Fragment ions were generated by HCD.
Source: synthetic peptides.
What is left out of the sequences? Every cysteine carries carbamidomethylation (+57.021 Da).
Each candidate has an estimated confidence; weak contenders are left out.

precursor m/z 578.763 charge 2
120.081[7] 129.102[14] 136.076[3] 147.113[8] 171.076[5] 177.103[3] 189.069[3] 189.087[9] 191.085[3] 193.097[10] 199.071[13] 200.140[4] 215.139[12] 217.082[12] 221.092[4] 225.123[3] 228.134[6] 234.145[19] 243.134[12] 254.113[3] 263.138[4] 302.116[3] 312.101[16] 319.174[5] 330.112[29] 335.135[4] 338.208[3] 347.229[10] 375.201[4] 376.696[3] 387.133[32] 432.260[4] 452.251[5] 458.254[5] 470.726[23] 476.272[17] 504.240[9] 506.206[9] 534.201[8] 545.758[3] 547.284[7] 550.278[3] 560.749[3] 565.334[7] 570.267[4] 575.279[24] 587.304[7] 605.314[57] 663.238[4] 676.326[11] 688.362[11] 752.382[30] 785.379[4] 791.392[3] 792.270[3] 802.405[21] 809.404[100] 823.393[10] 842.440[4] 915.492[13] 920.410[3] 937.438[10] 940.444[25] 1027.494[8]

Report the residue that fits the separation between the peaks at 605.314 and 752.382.
That is a gap of 147.068, so it matches phenylalanine (F) (residue mass 147.068).

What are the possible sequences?
1. ESMGFEELSK (prob. 0.99)

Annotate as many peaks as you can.
147.113 y1+
234.145 y2+
347.229 y3+
476.272 y4+
605.314 y5+
752.382 y6+
376.696 y6++
809.404 y7+
940.444 y8+
470.726 y8++
217.082 b2+
129.102 y1-H2O+
587.304 y5-H2O+
791.392 y7-H2O+
199.071 b2-H2O+
330.112 b3-H2O+
387.133 b4-H2O+
534.201 b5-H2O+
663.238 b6-H2O+
189.087 a2+
189.069 internal-MG
120.081 imm. F
Probable second peptide in the scan: ELLNLAENNK, charge 2, m/z 579.31; its peaks: b2+ 243.134, y3+ 375.201, y4+ 504.240, y5+ 575.279, y6+ 688.362, y7+ 802.405, y8+ 915.492